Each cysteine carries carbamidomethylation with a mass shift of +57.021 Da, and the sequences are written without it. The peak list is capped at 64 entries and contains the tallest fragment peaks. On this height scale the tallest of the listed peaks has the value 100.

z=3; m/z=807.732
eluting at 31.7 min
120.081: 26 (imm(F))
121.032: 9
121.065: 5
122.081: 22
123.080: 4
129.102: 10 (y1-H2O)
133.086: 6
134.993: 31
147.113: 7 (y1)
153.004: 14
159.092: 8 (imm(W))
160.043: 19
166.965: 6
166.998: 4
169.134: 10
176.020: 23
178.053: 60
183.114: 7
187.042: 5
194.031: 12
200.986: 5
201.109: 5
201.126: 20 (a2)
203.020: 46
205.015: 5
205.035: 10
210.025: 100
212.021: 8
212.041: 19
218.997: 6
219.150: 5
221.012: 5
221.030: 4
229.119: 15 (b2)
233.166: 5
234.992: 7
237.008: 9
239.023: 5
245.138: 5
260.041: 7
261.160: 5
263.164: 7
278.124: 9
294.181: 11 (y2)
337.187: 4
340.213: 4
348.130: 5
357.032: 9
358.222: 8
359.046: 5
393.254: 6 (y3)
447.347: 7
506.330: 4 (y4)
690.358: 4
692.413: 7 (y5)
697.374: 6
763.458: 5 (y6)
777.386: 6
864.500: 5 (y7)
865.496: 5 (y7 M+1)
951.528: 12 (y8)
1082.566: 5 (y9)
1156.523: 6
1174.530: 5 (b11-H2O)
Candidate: EVLDPEHTSPSFMSTAWLVFK - almost certain, 99%
Molecular formula: C112H165N25O33S | Backbone bonds with an ion: 10 of 20 | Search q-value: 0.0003 | From protein: Homocysteine-responsive endoplasmic reticulum-resident ubiquitin-like domain member 1 protein (Herpud1, Q9JJK5) | Position in protein: 355-375 | Organism: Mus musculus | Observed mass: 2420.174 Da

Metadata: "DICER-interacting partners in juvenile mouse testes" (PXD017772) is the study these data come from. The biological material was derived from Mus musculus. Experimental condition: material: testis lysate; time: 17-18 days postpartum; treatment: anti-DICER immunoprecipitation; extract: immunoprecipitate, on-bead trypsin digest. Enzyme: trypsin. The measurements used Q Exactive HF-X as the mass spectrometer and HCD for fragmentation.